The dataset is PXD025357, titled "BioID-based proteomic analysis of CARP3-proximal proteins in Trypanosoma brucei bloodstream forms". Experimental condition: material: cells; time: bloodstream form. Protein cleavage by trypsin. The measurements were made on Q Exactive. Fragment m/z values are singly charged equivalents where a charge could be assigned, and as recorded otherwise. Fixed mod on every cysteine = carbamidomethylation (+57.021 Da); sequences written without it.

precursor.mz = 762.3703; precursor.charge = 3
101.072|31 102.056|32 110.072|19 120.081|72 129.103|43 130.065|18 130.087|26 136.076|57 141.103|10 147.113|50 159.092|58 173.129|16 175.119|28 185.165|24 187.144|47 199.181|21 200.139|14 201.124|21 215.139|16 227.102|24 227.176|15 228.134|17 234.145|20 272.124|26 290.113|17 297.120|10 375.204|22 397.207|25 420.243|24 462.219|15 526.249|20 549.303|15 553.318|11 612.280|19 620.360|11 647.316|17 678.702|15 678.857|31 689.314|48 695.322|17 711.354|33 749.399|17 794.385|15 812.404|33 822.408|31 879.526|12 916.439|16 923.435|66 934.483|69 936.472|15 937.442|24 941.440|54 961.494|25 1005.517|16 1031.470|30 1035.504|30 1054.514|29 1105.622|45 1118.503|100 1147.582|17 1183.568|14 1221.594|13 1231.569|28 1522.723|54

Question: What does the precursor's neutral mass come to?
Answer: 2284.089 Da, found by subtracting 1.00728 from the m/z and multiplying the difference by 3.

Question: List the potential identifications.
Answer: EHTMLVTELLSDNLYEYSK, near certain, 99%

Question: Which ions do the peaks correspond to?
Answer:
147.11: y1+
234.15: y2+
397.21: y3+
526.25: y4+
689.31: y5+
916.44: y7+
1031.47: y8+
1118.50: y9+
1231.57: y10+
612.28: b5+
711.35: b6+
812.40: b7+
941.44: b8+
1054.51: b9+
129.10: y1-H2O+
130.09: y1-NH3+
794.39: b7-H2O+
923.44: b8-H2O+
462.22: b8-H2O++
102.06: a1+
173.13: internal-VT-CO
199.18: internal-LL-CO
200.14: internal-NL-CO
201.12: internal-VT
227.18: internal-LL
228.13: internal-NL
110.07: immonium H
136.08: immonium Y

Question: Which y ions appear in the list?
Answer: y1, y2, y3, y4, y5, y7, y8, y9 and y10.

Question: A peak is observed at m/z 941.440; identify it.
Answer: mz=941.440; ion=b8+; description=the first 8 residues (EHTMLVTE), charge 1+